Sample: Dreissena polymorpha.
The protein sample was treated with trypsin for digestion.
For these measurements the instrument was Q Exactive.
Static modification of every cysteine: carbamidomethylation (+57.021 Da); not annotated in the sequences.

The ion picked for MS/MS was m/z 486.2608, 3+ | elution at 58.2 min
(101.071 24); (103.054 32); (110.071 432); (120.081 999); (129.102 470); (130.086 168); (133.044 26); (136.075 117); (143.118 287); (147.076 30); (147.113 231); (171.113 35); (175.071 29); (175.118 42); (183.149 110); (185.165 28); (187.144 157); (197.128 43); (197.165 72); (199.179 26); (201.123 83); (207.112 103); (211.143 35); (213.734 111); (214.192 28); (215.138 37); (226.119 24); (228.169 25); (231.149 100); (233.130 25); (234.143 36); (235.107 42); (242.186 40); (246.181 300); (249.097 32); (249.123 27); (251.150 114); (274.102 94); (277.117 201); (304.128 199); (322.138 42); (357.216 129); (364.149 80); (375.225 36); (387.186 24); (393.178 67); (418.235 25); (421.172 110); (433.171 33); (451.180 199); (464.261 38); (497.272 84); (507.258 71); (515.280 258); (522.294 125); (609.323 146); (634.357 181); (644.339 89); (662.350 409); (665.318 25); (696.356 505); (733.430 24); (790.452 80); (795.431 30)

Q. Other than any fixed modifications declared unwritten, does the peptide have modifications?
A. The answer is no.

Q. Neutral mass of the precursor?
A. The calculation (m/z − 1.00728) × 3 returns 1455.761 Da.

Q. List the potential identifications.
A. {"KLTGDFVSSFEVK": 0.99}

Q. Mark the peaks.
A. imm(F) at 120.081, y1-H2O at 129.102, y1-NH3 at 130.086, internal SS-CO at 147.076, y1 at 147.113, internal SS at 175.071, internal LT-CO at 187.144, internal LT-H2O at 197.128, internal SF-CO at 207.112, a2 at 214.192, internal LT at 215.138, y2-H2O at 228.169, internal SF at 235.107, b2 at 242.186, y2 at 246.181, internal FE-CO at 249.123, internal TGD at 274.102, internal FE at 277.117, internal SSF-H2O at 304.128, internal SSF at 322.138, y3-H2O at 357.216, internal SFE at 364.149, y3 at 375.225, internal LTGD at 387.186, internal TGDF at 421.172, internal SSFE at 451.180, b5-H2O at 497.272, b5 at 515.280, y4 at 522.294, y5 at 609.323, a6 at 634.357, b6-H2O at 644.339, b6 at 662.350, y6 at 696.356, y7 at 795.431

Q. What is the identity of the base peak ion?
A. The ion imm(F) accounts for m/z 120.081: the immonium ion of phenylalanine.

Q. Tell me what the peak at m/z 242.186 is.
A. The signal at m/z 242.186 is annotated b2: the first 2 residues (KL), charge 1+.

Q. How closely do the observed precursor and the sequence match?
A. The theoretical value, m/z 486.2609, yields a relative error of -0.3 ppm.

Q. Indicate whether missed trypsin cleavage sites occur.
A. 1, located after K1.